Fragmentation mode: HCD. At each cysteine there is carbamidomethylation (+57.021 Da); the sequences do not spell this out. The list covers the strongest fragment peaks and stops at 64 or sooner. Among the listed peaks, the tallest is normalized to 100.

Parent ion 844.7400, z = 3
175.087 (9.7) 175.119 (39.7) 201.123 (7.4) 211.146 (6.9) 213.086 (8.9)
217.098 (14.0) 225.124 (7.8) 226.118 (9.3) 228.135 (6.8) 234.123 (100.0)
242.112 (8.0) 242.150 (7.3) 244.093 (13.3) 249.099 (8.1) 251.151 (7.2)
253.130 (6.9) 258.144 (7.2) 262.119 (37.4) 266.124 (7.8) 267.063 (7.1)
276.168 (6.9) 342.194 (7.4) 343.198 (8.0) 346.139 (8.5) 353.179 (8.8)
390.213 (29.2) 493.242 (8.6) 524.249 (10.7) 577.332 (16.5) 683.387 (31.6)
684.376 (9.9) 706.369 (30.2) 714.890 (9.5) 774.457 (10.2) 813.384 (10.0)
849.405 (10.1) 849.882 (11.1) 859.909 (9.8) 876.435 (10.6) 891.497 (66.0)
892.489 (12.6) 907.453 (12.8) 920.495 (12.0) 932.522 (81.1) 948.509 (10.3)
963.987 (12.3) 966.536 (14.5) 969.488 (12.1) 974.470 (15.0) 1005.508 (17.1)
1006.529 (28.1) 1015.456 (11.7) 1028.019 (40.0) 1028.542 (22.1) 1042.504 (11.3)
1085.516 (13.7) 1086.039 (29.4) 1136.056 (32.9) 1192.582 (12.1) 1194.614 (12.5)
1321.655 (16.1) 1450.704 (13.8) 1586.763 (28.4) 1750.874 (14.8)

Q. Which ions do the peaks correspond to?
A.
y_1 +R: 175.12
y_2 +T: 276.17
y_5 +STI: 577.33
y_6 +E: 706.37
y_8 +GK: 891.50
y_9 +D: 1006.53
y_10 +W: 1192.58
y_11 +E: 1321.66
y_13 +HQ: 1586.76
y_15^2+ +VQ: 907.45
y_16^2+ +L: 963.99
y_18^2+ +GA: 1028.02
y_19^2+ +D: 1085.52
y_20^2+ +T: 1136.06
b_2 +NF: 262.12
b_15^2+: 849.88
y_14-17^2+: 849.41
b_3-17: 346.14
a_2: 234.12
internal VQ: 228.14
internal GAL: 242.15
internal DGA: 244.09
internal KE: 258.14
internal QH: 266.12

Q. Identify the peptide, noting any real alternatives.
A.
1. NFTDGALVQHQEWDGKESTITR (0.99)

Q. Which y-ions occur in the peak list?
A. y1, y2, y5, y6, y8, y9, y10, y11, y13, y15, y16, y18, y19 and y20.

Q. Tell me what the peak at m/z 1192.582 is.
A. At m/z 1192.582 the ion is y_10, which denotes the last 10 residues (WDGKESTITR), charge 1+.

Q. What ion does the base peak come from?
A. m/z 234.123 represents a_2, namely the first 2 residues (NF), charge 1+, minus CO.

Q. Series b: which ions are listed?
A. b2 and b15.